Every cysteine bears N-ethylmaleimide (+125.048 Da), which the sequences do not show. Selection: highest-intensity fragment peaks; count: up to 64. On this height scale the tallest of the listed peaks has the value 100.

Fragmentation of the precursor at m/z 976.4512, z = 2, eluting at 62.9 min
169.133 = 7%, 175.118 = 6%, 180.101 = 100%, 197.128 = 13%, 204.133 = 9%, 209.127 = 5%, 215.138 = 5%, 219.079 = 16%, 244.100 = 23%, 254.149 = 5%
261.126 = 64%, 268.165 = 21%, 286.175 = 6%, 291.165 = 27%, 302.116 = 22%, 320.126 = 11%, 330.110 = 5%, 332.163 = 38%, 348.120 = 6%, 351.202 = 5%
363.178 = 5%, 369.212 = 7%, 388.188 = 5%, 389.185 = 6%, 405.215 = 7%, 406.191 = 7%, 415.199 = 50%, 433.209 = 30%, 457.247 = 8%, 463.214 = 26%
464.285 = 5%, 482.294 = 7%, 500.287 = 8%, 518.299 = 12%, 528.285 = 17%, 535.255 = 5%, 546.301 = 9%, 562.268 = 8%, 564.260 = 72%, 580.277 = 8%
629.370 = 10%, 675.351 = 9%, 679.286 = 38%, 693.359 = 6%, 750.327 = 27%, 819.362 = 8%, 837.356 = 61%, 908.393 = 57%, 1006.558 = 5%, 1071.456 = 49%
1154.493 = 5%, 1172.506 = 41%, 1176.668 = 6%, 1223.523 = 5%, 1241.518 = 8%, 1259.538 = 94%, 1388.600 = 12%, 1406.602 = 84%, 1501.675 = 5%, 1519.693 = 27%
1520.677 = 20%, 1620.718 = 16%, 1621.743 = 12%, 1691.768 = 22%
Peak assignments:
m/z 197.13: b2-64
m/z 204.13: y2
m/z 215.14: int. TL
m/z 219.08: int. M[+15.9949]A
m/z 261.13: b2
m/z 268.17: b3-64
m/z 286.18: int. ATL
m/z 291.17: y3
m/z 302.12: int. M[+15.9949]AT-18
m/z 320.13: int. M[+15.9949]AT
m/z 332.16: b3
m/z 369.21: b4-64
m/z 405.22: a4
m/z 406.19: y4
m/z 415.20: b4-18
m/z 433.21: b4
m/z 463.21: y5
m/z 482.29: b5-64
m/z 518.30: a5
m/z 528.29: b5-18
m/z 546.30: b5
m/z 564.26: y6
m/z 675.35: b6-18
m/z 679.29: y7
m/z 693.36: b6
m/z 750.33: y8
m/z 837.36: y9
m/z 908.39: y10
m/z 1071.46: y11
m/z 1154.49: y12-18
m/z 1172.51: y12
m/z 1241.52: y13-18
m/z 1259.54: y13
m/z 1388.60: y14-18
m/z 1406.60: y14
m/z 1501.68: y15-18
m/z 1519.69: y15
m/z 1620.72: y16
m/z 1691.77: y17
Likeliest peptide: LM[+15.9949]ATLFSTYASADTGDSGK
Est. probability: 0.99
PTMs: oxidation on M2 | Monoisotopic mass: 1950.8881 Da | Matched intensity: 78% | Backbone bonds with an ion: 16 of 18

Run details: Derived from Rattus norvegicus. enzyme=trypsin. Note that the instrument was Q Exactive HF.